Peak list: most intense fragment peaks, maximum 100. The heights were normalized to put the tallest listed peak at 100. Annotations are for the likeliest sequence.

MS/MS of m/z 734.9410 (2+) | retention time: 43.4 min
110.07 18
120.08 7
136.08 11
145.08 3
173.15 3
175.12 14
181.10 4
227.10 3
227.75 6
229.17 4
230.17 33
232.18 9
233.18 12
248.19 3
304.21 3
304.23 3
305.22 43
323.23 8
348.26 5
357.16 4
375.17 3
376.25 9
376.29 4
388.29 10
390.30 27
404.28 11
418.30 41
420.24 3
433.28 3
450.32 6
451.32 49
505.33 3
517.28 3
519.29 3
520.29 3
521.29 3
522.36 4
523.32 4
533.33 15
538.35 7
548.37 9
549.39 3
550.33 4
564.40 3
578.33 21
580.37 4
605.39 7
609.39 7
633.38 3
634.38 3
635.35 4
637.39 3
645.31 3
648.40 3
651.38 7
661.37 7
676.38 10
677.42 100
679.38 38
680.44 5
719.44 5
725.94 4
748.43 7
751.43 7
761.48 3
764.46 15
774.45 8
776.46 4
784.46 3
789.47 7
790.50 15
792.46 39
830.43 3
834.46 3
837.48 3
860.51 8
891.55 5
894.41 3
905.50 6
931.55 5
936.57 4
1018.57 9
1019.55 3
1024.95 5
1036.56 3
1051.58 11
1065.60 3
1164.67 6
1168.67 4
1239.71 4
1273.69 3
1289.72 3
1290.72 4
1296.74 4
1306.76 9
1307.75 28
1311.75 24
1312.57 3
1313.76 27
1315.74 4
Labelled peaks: 451.32 y1 +K(tmtpro), 580.37 y2 +E, 677.42 y3 +P, 790.50 y4 +L, 891.55 y5 +T, 1051.58 y6 +C(cam), 418.30 b1 +(tmtpro)-I, 578.33 b2 +C(cam), 679.38 b3 +T, 792.46 b4 +L, 661.37 b3-H2O, 774.45 b4-H2O, 390.30 a1, 550.33 a2, 651.38 a3, 764.46 a4, 725.94 precursor-H2O 2+, 227.10 internal PE, 357.16 internal C(cam)TL-H2O, 375.17 internal C(cam)TL, 305.22 whole tag
Proposed sequence: (tmtpro)-IC(cam)TLPEK(tmtpro) [firm, 99%]
PTMs: a TMTpro tag on the N-terminus, carbamidomethylation on C2 and a TMTpro tag on K7 | Elemental formula: C53[13C]14H115N11[15N]4O18S | Calculated mass: 1467.8616 Da | Precursor mass error: +4.0 ppm | Intensity explained: 46% | Bond coverage: 6 of 6 | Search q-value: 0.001 | Measured neutral mass: 1467.867 Da
Apparently also in the isolation window: (tmtpro)-AFLDNGPK(tmtpro) (2+, m/z 735.43): 523.32 b2, 548.37 y2, 605.39 y3, 719.44 y4, 751.43 b4, 834.46 y5, 1019.55 b7

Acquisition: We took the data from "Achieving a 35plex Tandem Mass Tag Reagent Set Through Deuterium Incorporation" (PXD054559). Sample origin: Homo sapiens. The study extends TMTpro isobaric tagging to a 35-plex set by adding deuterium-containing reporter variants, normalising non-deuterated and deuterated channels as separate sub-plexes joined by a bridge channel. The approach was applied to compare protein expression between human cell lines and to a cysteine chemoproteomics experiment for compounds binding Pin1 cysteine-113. Conditions of this sample: material: cells. The digest was prepared with trypsin. Fragmentation method: HCD.